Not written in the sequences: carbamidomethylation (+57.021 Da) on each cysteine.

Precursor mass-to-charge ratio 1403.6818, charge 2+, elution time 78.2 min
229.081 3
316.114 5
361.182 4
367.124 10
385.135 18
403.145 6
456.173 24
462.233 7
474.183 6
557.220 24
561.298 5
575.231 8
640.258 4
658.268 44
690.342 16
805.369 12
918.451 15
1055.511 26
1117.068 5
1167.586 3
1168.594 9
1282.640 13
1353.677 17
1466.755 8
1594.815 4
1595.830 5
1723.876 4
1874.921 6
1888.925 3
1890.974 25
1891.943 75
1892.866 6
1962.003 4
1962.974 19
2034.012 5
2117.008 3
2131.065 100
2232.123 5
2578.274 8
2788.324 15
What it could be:
#1 (ac)-ADSSATTPAAPAEQLANLHLDEVTGER (0.99)
Modified residues: acetylation on the N-terminus | Formula: C117H188N34O46 | Calculated monoisotopic mass: 2805.3417 Da | Precursor error: +2.6 ppm | Cleavages seen: 22 of 26 | Source protein: lysine--tRNA ligase (SMACR_01083, A0A8S8ZWU0) | Taxon: Sordaria macrospora | Precursor neutral mass: 2805.349 Da | Order not fixed by the main ion series: A1-D2, P11-A12, G25-R27
Explained peaks:
229.08: b2
316.11: b3
361.18: y3
385.14: b4-H2O
403.15: b4
456.17: b5-H2O
462.23: y4
474.18: b5
557.22: b6-H2O
561.30: y5
575.23: b6
658.27: b7-H2O
690.34: y6
805.37: y7
918.45: y8
1055.51: y9
1168.59: y10
1282.64: y11
1353.68: y12
1466.76: y13
1594.82: y14
1595.83: y14 isotope
1723.88: y15
1874.92: y17-NH3
1891.94: y17
1962.97: y18
2034.01: y19
2117.01: b21
2131.07: y20
2232.12: y21
2578.27: y25

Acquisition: Taxon: Sordaria macrospora. Digestion: trypsin.